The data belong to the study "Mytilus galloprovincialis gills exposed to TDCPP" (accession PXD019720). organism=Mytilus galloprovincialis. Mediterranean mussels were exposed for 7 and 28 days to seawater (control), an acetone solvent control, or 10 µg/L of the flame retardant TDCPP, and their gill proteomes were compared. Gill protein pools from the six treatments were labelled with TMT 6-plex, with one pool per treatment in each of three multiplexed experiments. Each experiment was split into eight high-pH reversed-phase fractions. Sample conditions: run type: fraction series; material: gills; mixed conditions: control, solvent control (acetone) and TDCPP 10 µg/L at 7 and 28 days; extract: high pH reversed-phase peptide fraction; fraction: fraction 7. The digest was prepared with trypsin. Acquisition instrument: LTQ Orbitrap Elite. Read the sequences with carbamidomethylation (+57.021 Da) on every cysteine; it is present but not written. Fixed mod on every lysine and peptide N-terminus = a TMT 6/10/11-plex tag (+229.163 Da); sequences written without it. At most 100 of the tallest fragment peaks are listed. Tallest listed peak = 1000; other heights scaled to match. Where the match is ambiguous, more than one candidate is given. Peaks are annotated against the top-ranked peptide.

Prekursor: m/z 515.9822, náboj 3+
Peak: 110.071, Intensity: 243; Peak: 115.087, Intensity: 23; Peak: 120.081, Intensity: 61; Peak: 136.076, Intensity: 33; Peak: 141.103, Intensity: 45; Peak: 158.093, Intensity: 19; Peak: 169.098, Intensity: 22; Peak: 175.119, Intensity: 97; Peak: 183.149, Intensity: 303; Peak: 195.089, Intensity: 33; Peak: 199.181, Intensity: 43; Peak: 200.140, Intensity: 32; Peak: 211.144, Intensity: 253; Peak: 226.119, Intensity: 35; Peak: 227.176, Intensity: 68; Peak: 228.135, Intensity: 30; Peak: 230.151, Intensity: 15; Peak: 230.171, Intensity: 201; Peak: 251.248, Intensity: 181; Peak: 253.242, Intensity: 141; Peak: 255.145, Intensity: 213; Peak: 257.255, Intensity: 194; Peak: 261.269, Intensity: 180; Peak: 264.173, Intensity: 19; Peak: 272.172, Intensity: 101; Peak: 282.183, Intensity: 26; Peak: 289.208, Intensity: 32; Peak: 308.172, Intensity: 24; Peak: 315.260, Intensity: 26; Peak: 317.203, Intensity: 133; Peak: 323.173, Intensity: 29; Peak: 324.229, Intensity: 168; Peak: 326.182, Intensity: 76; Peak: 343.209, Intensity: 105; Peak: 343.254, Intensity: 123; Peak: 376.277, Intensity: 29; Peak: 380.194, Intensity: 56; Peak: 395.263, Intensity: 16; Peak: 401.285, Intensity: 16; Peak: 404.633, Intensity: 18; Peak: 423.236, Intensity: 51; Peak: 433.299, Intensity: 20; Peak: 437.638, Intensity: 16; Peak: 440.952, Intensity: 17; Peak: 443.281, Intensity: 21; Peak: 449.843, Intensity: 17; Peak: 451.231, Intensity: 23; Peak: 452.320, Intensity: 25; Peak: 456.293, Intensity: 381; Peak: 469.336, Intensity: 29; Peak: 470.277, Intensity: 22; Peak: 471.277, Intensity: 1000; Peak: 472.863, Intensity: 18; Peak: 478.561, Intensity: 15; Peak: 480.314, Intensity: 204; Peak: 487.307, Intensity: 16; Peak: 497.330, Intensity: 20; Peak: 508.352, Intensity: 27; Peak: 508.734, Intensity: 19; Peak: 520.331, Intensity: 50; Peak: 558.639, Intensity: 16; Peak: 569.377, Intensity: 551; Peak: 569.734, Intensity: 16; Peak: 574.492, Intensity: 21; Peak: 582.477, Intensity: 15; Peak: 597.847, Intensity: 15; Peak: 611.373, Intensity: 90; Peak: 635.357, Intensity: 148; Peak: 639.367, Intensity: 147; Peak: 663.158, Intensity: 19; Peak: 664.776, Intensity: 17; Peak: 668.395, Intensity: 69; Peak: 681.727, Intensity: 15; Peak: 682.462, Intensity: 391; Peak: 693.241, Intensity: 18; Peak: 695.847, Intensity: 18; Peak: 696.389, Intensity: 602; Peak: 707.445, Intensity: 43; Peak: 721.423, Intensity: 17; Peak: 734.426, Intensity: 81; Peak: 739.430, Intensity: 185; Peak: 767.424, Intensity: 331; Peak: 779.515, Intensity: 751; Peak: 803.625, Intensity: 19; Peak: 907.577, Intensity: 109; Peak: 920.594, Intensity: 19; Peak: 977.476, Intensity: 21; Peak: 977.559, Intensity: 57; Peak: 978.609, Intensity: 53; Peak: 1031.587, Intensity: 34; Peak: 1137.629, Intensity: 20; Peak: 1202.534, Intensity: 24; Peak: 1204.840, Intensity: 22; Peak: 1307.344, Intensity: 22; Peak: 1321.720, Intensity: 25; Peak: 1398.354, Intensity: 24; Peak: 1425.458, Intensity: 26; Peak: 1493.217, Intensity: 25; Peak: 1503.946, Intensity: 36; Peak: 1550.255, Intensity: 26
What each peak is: 175.119 [y1 +R] | 272.172 [y2 +P] | 343.209 [y3 +A] | 456.293 [y4 +L] | 569.377 [y5 +I] | 682.462 [y6 +L] | 779.515 [y7 +P] | 907.577 [y9 +GA] | 978.609 [y10 +A] | 317.203 [b1 +S] | 471.277 [b3 +PG] | 639.367 [b5 +PA] | 696.389 [b6 +G] | 767.424 [b7 +A] | 977.559 [b9 +PL] | 158.093 [y1-NH3] | 255.145 [y2-NH3] | 326.182 [y3-NH3] | 289.208 [a1] | 443.281 [a3] | 611.373 [a5] | 668.395 [a6] | 739.430 [a7] | 141.103 [internal PA-CO] | 169.098 [internal PA] | 183.149 [internal PL-CO] | 199.181 [internal LI-CO] | 211.144 [internal PL] | 226.119 [internal GPA] | 227.176 [internal LI] | 282.183 [internal APL] | 323.173 [internal PGPA] | 324.229 [internal PLI] | 380.194 [internal PGPAG] | 395.263 [internal APLI] | 451.231 [internal PGPAGA] | 508.352 [internal PLILA] | 230.171 [cleaved tag]
Putative peptide: SPGPAGAPLILAPR
Estimated probability: 99%
Other contenders: none found
Share of listed intensity explained: 71% | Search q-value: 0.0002 | Source protein: Protein quaking (MGAL_10B065331, A0A8B6ERZ5) | Taxon: Mytilus galloprovincialis | Observed mass: 1544.925 Da